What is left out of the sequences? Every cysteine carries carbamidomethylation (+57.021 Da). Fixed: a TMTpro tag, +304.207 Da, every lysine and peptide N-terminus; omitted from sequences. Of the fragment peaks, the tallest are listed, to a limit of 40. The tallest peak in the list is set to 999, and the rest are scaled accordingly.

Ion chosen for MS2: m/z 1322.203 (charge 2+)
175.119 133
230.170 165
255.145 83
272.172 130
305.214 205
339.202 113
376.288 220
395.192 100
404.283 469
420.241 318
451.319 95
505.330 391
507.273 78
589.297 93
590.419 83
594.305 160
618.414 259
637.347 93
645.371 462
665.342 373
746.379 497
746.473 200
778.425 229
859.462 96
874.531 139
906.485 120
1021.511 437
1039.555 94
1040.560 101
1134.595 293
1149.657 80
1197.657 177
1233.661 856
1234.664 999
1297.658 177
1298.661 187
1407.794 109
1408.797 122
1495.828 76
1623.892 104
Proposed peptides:
#1 DSSALQDLYIPPPPAEPYIPR [0.99]
PTMs: only the fixed ones; Calculated mass: 2642.3917 Da; Backbone bonds with an ion: 14 of 20; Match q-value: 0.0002
Matched peaks:
- y1, 175.119
- y2-NH3, 255.145
- y2, 272.172
- cleaved tag, 305.214
- internal PPAE, 395.192
- b1, 420.241
- b2, 507.273
- internal PPPPAE, 589.297
- b3, 594.305
- a4, 637.347
- y5, 645.371
- b4, 665.342
- b5, 778.425
- b6, 906.485
- b7, 1021.511
- y9, 1039.555
- y9 M+1, 1040.560
- b8, 1134.595
- y11, 1233.661
- y11 M+1, 1234.664
- b9, 1297.658
- b9 M+1, 1298.661

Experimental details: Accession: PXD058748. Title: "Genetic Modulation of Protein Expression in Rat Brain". The sample originates from Rattus norvegicus. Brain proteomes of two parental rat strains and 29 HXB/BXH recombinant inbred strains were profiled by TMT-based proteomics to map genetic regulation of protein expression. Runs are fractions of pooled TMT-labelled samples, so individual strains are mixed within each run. Experimental condition: material: whole brain. The sample was digested using trypsin. Setup: Orbitrap Fusion, HCD.